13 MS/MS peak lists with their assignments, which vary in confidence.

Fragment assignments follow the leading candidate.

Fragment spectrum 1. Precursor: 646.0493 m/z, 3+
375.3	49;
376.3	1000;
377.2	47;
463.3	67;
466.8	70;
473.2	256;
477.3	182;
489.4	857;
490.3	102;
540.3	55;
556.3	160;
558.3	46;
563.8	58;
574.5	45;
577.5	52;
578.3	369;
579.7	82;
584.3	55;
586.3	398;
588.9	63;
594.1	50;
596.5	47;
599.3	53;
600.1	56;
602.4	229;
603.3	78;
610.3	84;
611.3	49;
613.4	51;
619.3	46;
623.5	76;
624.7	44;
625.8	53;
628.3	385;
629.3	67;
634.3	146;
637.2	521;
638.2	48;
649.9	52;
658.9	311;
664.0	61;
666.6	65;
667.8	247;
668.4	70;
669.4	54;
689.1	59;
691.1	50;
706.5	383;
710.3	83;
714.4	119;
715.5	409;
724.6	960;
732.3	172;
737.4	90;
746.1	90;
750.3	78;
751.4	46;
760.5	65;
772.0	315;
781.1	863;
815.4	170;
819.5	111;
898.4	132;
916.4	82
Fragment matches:
ion	m/z
y1 +K[+229.1629]	376.3
y2 +I	489.4
y3 +L	602.4
y5 +SA	760.5
y11 2+	710.3
b11 2+	588.9
b13 2+ +SA	667.8
b14 2+ +L	724.6
b15 2+ +I	781.1
b13-H2O 2+	658.9
b14-H2O 2+	715.5
b15-H2O 2+	772.0
y1 M+1	377.2
y2 M+1	490.3
y3 M+1	603.3
Best match: IAPVHIDTESISALIK[+229.1629] - 0.30

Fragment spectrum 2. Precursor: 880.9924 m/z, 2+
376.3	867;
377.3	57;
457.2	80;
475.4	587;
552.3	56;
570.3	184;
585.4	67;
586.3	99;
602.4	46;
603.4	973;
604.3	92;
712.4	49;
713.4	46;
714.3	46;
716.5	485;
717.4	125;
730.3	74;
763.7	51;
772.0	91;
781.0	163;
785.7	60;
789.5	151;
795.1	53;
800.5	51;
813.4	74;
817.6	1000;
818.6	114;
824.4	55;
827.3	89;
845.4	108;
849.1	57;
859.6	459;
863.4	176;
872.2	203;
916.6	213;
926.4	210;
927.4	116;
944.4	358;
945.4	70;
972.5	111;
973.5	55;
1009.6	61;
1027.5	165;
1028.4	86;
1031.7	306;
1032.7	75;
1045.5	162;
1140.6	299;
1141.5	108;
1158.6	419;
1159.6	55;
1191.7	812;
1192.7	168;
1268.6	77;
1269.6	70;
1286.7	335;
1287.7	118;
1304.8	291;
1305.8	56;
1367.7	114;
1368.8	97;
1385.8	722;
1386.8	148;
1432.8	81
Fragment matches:
ion	m/z
y1 +K[+229.1629]	376.3
y2 +V	475.4
y3 +Q	603.4
y4 +L	716.5
y5 +T	817.6
y6 +V	916.6
y7 +D	1031.7
y8 +C[+57.0215]	1191.7
y9 +L	1304.8
y10 +Q	1432.8
y11 2+ +Q	781.0
y12 2+ +S	824.4
b4	457.2
b5 +L	570.3
b6 +C[+57.0215]	730.3
b7 +D	845.4
b8 +V	944.4
b9 +T	1045.5
b10 +L	1158.6
b11 +Q	1286.7
b12 +V	1385.8
y3-H2O	585.4
y3-NH3	586.3
y5-NH3	800.5
y11-H2O 2+	772.0
b5-H2O	552.3
b6-H2O	712.4
b7-H2O	827.3
b8-H2O	926.4
b9-H2O	1027.5
b10-H2O	1140.6
b11-H2O	1268.6
b12-H2O	1367.7
parent-H2O 2+	872.2
y1 M+1	377.3
y3 M+1	604.3
y4 M+1	717.4
y5 M+1	818.6
b8-H2O M+1	927.4
b8 M+1	945.4
b9-H2O M+1	1028.4
y7 M+1	1032.7
b10-H2O M+1	1141.5
b10 M+1	1159.6
y8 M+1	1192.7
y9 M+1	1305.8
b12-H2O M+1	1368.8
b12 M+1	1386.8
Best match: LSQQLC[+57.0215]DVTLQVK[+229.1629] - 0.99
Modifications: carbamidomethylation on C6 and a TMT 6/10/11-plex tag on K13; Precursor error: -0.1 ppm; Share of listed intensity explained: 87%; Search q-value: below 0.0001; Source protein: Kelch-like ECH-associated protein 1 (KEAP1, Q14145)

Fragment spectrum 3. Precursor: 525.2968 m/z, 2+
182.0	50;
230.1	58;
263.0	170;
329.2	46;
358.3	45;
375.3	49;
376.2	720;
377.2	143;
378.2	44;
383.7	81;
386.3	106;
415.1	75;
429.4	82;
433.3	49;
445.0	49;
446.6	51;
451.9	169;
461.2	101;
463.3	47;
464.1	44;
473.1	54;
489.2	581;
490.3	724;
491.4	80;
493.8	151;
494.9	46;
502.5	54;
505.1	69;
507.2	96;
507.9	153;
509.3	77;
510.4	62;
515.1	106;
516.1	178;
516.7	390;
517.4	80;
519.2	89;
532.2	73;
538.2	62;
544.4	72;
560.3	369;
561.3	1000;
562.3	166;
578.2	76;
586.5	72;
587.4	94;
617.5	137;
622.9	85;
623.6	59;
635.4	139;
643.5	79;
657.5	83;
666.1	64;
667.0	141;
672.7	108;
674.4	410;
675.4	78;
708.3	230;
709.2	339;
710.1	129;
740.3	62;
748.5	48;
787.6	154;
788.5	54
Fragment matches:
ion	m/z
y2 +NK[+229.1629]	490.3
y3 +A	561.3
y4 +L	674.4
y5 +L	787.6
b2 +DM[+15.9949]	263.0
b4 +LL	489.2
b5 +A	560.3
y3-NH3	544.4
y4-NH3	657.5
a4	461.2
b3 or y1	376.2
parent-H2O 2+	516.7
y2 M+1	491.4
y3 M+1	562.3
y4 M+1	675.4
y5 M+1	788.5
Best match: DM[+15.9949]LLANK[+229.1629] - 0.98
Modifications: oxidation on M2 and a TMT 6/10/11-plex tag on K7; Precursor error: +0.1 ppm; Share of listed intensity explained: 54%; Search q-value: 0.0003

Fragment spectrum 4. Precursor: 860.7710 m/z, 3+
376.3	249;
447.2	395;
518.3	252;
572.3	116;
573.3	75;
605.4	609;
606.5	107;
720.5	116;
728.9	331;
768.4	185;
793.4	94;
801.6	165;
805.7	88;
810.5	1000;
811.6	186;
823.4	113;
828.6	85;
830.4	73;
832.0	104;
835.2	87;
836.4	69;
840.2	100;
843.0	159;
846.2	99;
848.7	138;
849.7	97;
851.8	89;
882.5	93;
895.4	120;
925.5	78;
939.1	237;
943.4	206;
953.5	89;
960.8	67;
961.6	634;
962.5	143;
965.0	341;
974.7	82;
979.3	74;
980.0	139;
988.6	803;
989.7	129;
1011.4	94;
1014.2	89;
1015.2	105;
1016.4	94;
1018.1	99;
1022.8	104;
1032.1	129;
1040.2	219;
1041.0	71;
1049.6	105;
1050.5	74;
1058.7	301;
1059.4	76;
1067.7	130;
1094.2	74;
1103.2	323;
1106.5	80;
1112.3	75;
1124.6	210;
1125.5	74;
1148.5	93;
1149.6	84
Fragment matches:
ion	m/z
y1 +K[+229.1629]	376.3
y2 +A	447.2
y3 +A	518.3
y4 +S	605.4
y5 +Y	768.4
y6 +N	882.5
y7 +A	953.5
y12 2+	728.9
y13 2+ +Y	810.5
y15 2+ +GI	895.4
y16 2+ +S	939.1
y17 2+ +A	974.7
y18 2+ +S	1018.1
y20 2+ +TS	1112.3
b10	961.6
b11 +Y	1124.6
b19 2+	988.6
b20 2+ +S	1032.1
b21 2+ +A	1067.7
b22 2+ +A	1103.2
b9-H2O	830.4
b11-H2O	1106.5
b21-H2O 2+	1058.7
b22-H2O 2+	1094.2
y4 M+1	606.5
b10 M+1	962.5
b11 M+1	1125.5
Best match: IIMTSSASGIYGNFGQANYSAAK[+229.1629] - 0.99
Modifications: a TMT 6/10/11-plex tag on K23; Precursor error: +0.7 ppm; Share of listed intensity explained: 62%; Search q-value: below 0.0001; Source protein: Peroxisomal multifunctional enzyme type 2 (HSD17B4, P51659)

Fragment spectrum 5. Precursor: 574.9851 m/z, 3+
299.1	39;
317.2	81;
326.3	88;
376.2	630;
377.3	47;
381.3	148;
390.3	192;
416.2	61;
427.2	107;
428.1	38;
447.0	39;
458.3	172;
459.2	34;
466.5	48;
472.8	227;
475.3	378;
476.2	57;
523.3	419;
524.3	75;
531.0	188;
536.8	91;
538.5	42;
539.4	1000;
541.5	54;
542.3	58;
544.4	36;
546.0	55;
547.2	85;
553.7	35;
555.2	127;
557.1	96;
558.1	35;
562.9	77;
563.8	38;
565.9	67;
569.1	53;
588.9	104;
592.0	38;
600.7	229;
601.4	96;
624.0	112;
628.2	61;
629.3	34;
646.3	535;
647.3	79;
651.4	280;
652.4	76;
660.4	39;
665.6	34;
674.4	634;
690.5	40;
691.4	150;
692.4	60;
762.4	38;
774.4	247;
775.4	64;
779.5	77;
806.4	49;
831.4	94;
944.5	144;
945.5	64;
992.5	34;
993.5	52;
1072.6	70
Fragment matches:
ion	m/z
y1 +K[+229.1629]	376.2
y2 +F	523.3
y3 +Q	651.4
y3 2+	326.3
y4 +Q	779.5
y4 2+	390.3
y6 2+ +GL	475.3
y7 2+ +Q	539.4
y8 2+ +V	588.9
b5	547.2
b6 +V	646.3
b7 +Q	774.4
b8 +G	831.4
b8 2+	416.2
b9 +L	944.5
b9 2+	472.8
b10 +Q	1072.6
b10 2+	536.8
b11 2+ +Q	600.7
b12 2+ +F	674.4
y1 M+1	377.3
y2 M+1	524.3
b6 M+1	647.3
y3 M+1	652.4
b7 M+1	775.4
b9 M+1	945.5
Best match: LSQM[+15.9949]AVQGLQQFK[+229.1629] - 0.99
Modifications: oxidation on M4 and a TMT 6/10/11-plex tag on K13; Precursor error: -0.2 ppm; Share of listed intensity explained: 70%; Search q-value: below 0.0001; Source protein: Translocation protein SEC63 homolog (SEC63, Q9UGP8)

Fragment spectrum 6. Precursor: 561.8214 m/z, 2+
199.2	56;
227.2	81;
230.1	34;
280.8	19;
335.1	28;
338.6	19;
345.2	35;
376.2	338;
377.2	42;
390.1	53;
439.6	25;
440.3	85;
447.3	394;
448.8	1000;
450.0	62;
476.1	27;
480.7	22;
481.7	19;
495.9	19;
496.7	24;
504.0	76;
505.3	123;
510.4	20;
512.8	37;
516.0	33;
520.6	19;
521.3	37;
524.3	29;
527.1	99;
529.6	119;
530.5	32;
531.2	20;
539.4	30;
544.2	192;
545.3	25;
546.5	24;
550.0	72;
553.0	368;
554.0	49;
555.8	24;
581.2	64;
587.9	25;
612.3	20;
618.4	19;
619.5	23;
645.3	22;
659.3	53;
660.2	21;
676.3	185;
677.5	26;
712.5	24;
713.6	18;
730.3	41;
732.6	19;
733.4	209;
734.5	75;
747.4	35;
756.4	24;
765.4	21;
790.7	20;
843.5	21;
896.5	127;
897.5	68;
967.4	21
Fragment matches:
ion	m/z
y1 +K[+229.1629]	376.2
y2 +A	447.3
y5 +GND	733.4
y6 +Y	896.5
y6 2+	448.8
y7 2+ +L	505.3
b2 +LL	227.2
b7	747.4
b5-NH3	544.2
b7-NH3	730.3
a2	199.2
b6 or y4	676.3
parent-H2O 2+	553.0
y1 M+1	377.2
y5 M+1	734.5
y6 M+1	897.5
Best match: LLYGNDAK[+229.1629] - 0.99
Modifications: a TMT 6/10/11-plex tag on K8; Precursor error: -0.1 ppm; Share of listed intensity explained: 67%; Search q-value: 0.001; Source protein: Large ribosomal subunit protein mL37 (MRPL37, Q9BZE1)

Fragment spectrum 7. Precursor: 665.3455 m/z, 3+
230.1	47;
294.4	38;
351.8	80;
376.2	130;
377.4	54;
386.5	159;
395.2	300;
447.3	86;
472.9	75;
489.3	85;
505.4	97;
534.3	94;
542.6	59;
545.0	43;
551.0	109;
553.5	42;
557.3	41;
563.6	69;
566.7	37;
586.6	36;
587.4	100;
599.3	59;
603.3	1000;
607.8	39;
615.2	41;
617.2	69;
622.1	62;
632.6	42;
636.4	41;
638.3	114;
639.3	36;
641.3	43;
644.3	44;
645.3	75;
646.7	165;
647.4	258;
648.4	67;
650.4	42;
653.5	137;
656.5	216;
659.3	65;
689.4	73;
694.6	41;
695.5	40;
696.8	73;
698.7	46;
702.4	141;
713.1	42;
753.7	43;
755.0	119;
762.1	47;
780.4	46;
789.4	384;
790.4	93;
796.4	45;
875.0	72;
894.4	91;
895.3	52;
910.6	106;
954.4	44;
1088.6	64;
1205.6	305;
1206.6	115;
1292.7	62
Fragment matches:
ion	m/z
y5	617.2
y6 +Y	780.4
y7 +N	894.4
y10 +PDV	1205.6
y11 +S	1292.7
y11 2+	646.7
b2 +K[+229.1629]M	489.3
b4 +NV	702.4
b4 2+	351.8
b5 +S	789.4
b5 2+	395.2
b8 2+ +PDV	551.0
b9 2+ +N	607.8
b10 2+ +Y	689.4
b13 2+ +EEL	875.0
b14 2+ +A	910.6
b3 or y10 2+	603.3
b5 M+1	790.4
y7 M+1	895.3
y10 M+1	1206.6
Best match: K[+229.1629]MNVSPDVNYEELAR - 0.98
Modifications: a TMT 6/10/11-plex tag on K1; Precursor error: +0.3 ppm; Share of listed intensity explained: 52%; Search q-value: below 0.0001; Source protein: 26S proteasome regulatory subunit 6A (PSMC3, P17980)

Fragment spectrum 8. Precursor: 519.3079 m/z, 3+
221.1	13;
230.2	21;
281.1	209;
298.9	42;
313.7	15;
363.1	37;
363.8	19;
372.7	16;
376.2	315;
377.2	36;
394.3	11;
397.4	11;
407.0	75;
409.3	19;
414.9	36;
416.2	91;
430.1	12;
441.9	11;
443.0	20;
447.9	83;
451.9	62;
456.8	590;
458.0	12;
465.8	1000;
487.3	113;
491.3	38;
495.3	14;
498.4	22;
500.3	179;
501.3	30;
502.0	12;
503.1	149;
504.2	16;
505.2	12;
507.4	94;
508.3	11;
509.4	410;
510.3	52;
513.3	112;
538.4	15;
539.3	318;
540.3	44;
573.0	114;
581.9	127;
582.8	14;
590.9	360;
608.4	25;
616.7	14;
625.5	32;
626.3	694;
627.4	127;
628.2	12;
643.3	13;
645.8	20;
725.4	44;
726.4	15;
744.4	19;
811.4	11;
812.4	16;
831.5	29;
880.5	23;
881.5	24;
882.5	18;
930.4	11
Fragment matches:
ion	m/z
y1 +K[+229.1629]	376.2
y2 +Y	539.3
y3 +S	626.3
y4 +V	725.4
b6	831.5
b6 2+	416.2
b7 2+ +V	465.8
b8 2+ +S	509.4
b9 2+ +Y	590.9
y3-H2O	608.4
b9-H2O 2+	581.9
b7-H2O 2+ or y6 2+	456.8
a3 or b8-H2O 2+	500.3
parent-H2O 3+	513.3
y1 M+1	377.2
y2 M+1	540.3
y3 M+1	627.4
y4 M+1	726.4
Best match: K[+229.1629]IGDTSVSYK[+229.1629] - 0.65; or [+229.1629]-KIGDTSVSYK[+229.1629] - 0.25
These differ only in where the modification sits.
Source protein: Lamin-B1 (LMNB1, P20700)

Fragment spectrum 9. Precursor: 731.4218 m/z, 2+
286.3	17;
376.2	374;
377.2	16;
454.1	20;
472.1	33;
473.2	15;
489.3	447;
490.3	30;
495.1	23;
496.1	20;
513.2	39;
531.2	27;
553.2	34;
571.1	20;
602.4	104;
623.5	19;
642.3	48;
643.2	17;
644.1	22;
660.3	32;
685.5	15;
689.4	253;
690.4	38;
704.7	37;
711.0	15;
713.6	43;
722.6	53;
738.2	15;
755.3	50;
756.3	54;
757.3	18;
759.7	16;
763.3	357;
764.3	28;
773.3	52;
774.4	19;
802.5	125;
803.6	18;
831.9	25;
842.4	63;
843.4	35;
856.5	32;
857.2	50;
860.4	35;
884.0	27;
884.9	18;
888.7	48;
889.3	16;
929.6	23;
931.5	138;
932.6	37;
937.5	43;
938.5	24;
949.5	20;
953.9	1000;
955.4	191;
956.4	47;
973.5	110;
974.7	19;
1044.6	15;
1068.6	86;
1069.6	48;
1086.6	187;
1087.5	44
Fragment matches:
ion	m/z
y1 +K[+229.1629]	376.2
y2 +I	489.3
y3 +L	602.4
y4 +S	689.4
y5 +I	802.5
y6 +E	931.5
b5	531.2
b6 +E	660.3
b7 +I	773.3
b8 +S	860.4
b9 +L	973.5
b10 +I	1086.6
b5-H2O	513.2
b6-H2O	642.3
b7-H2O	755.3
b7-NH3	756.3
b8-H2O	842.4
b9-H2O	955.4
b10-H2O	1068.6
y1 M+1	377.2
y2 M+1	490.3
y4 M+1	690.4
b7-NH3 M+1	757.3
b7 M+1	774.4
y5 M+1	803.6
y6 M+1	932.6
b9 M+1	974.7
b10 M+1	1087.5
Best match: ESNSLEISLIK[+229.1629] - 0.99
Modifications: a TMT 6/10/11-plex tag on K11; Precursor error: +0.1 ppm; Share of listed intensity explained: 54%; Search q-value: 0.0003; Source protein: NudC domain-containing protein 1 (NUDCD1, Q96RS6)

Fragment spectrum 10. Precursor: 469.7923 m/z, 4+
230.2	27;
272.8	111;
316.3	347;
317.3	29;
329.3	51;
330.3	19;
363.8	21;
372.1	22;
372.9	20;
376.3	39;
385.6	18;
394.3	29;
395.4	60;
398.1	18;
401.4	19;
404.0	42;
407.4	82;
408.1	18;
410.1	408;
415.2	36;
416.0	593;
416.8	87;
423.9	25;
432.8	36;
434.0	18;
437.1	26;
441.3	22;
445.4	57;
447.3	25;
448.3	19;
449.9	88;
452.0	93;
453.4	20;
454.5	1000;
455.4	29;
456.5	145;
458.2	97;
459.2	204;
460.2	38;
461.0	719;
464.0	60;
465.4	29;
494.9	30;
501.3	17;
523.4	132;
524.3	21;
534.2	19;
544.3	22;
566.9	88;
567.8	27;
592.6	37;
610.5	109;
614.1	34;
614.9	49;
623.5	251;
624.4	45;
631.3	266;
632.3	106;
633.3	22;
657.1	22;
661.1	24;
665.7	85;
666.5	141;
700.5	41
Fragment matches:
ion	m/z
y1 +K[+229.1629]	376.3
y2 +A	447.3
y4 +PS	631.3
y4 2+	316.3
y6 2+ +GK[+229.1629]	523.4
y7 2+ +S	566.9
y8 2+ +S	610.5
y9 2+ +T	661.1
b2 +K[+229.1629]T	459.2
b8 2+	623.5
b6-H2O 2+ or y8 3+	407.4
b8 3+ or b6 2+	416.0
b2 M+1	460.2
y4 M+1	632.3
Best match: K[+229.1629]TPTSSGK[+229.1629]PSAK[+229.1629] - 0.90; or [+229.1629]-KTPTSSGK[+229.1629]PSAK[+229.1629] - 0.10
These differ only in where the modification sits.
Modifications: a TMT 6/10/11-plex tag on K1, a TMT 6/10/11-plex tag on K8 and a TMT 6/10/11-plex tag on K12; Precursor error: +0.2 ppm; Share of listed intensity explained: 36%; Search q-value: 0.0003; Source protein: DNA topoisomerase 2-beta (TOP2B, Q02880)

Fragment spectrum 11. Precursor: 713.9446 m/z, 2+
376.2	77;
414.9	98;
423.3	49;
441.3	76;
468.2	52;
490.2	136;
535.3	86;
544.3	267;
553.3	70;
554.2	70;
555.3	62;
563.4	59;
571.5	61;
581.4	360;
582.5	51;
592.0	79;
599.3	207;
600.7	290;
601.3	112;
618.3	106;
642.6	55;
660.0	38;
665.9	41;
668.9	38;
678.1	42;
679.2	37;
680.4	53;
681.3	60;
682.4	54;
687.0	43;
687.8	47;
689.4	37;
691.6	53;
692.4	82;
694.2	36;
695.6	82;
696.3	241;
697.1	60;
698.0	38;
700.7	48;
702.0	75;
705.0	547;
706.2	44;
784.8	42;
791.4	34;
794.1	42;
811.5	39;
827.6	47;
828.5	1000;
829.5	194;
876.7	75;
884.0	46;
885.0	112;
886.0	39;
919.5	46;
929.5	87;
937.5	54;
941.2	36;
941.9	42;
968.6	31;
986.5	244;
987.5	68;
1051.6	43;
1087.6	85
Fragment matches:
ion	m/z
y1 +K[+229.1629]	376.2
y2 +N	490.2
y3 +Q	618.3
y5 +PL	828.5
y5 2+	414.9
y6 +T	929.5
y7 +G	986.5
y8 +T	1087.6
y8 2+	544.3
y9 2+ +L	600.7
b4	441.3
b6 +GT	599.3
b7 +P	696.3
b9 +LQ	937.5
b10 +N	1051.6
y7-H2O	968.6
y8-H2O 2+	535.3
b4-H2O	423.3
b6-H2O	581.4
b8-H2O	791.4
b9-H2O	919.5
parent-H2O 2+	705.0
b6-H2O M+1	582.5
b7 M+1	697.1
y5 M+1	829.5
y7 M+1	987.5
Best match: ILLTGTPLQNK[+229.1629] - 0.50; or LLLTGTPLQNK[+229.1629] - 0.50
Mass alone cannot separate the I and L versions.

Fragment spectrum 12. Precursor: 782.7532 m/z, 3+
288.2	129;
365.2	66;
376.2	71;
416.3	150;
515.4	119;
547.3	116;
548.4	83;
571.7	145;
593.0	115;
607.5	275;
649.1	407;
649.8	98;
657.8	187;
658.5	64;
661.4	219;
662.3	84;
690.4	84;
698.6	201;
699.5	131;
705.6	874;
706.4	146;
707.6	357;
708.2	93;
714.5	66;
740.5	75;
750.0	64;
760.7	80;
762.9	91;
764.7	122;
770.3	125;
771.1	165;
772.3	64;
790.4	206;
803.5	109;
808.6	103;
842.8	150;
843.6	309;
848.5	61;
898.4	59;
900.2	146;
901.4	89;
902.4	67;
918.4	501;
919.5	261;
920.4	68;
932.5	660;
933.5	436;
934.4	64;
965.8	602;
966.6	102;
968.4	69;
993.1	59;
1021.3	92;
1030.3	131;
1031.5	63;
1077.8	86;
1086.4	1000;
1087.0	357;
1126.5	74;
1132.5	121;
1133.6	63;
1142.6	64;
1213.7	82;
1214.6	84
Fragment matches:
ion	m/z
y2 +IR	288.2
y3 +Q	416.3
y4 +M	547.3
y5 +N	661.4
y6 +E	790.4
y7 +Q	918.4
y9 +TL	1132.5
y12 2+ +PLA	707.6
b4	690.4
b5 +L	803.5
b6 +E	932.5
b7 2+ +P	515.4
b8 +L	1142.6
b9 +A	1213.7
b9 2+	607.5
b10 2+ +T	657.8
b11 2+ +L	714.5
b14 2+ +QEN	900.2
b15 2+ +M	965.8
b17 2+ +QI	1086.4
y12-H2O 2+	698.6
y13-H2O 2+	762.9
b10-H2O 2+	649.1
b11-H2O 2+	705.6
y5 M+1	662.3
y7 M+1	919.5
b6 M+1	933.5
y9 M+1	1133.6
Best match: [+229.1629]-APEYLEPLATLQENMQIR at M+1 - 0.99
Modifications: a TMT 6/10/11-plex tag on the N-terminus; Share of listed intensity explained: 67%; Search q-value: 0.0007; Source protein: Breast cancer metastasis-suppressor 1-like protein (BRMS1L, Q5PSV4)

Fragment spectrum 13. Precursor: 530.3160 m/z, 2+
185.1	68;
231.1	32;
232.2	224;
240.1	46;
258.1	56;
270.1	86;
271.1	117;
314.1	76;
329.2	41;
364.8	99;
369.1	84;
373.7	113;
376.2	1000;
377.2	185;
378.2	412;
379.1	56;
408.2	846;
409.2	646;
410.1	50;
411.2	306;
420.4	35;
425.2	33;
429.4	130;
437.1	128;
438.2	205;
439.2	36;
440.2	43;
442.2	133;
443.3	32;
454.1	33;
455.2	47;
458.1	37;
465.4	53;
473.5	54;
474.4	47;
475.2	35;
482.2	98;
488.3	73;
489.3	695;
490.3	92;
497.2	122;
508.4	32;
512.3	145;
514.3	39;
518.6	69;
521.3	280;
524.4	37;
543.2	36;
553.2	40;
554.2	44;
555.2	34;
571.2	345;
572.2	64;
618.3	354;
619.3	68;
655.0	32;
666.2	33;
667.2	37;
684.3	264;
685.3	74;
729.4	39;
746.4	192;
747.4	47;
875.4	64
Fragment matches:
ion	m/z
y1 +K[+229.1629]	376.2
y2 +L	489.3
y3 +E	618.3
y4 +Q	746.4
y4 2+	373.7
y5 +E	875.4
y5 2+	438.2
b2 +IA	185.1
b3 +E	314.1
b4 +Q	442.2
b5 +E	571.2
b6 +L	684.3
y4-NH3	729.4
y4-H2O 2+	364.8
y5-H2O 2+	429.4
b4-NH3	425.2
b5-H2O	553.2
b5-NH3	554.2
b6-H2O	666.2
b6-NH3	667.2
a5	543.2
parent-H2O 2+	521.3
y1 M+1	377.2
b4 M+1	443.3
y2 M+1	490.3
b5 M+1	572.2
y3 M+1	619.3
b6 M+1	685.3
y4 M+1	747.4
Best match: IAEQELK[+229.1629] - 0.99
Modifications: a TMT 6/10/11-plex tag on K7; Precursor error: -0.0 ppm; Share of listed intensity explained: 53%; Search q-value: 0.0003; Source protein: Nesprin-2 (SYNE2, Q8WXH0)

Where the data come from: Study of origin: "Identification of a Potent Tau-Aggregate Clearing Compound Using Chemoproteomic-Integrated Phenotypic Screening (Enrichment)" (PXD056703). Origin (species): Homo sapiens. The digest was prepared with trypsin. The spectra come from Orbitrap Fusion Lumos, and fragmentation was by CID. Fragment m/z values are accurate only to about 0.5.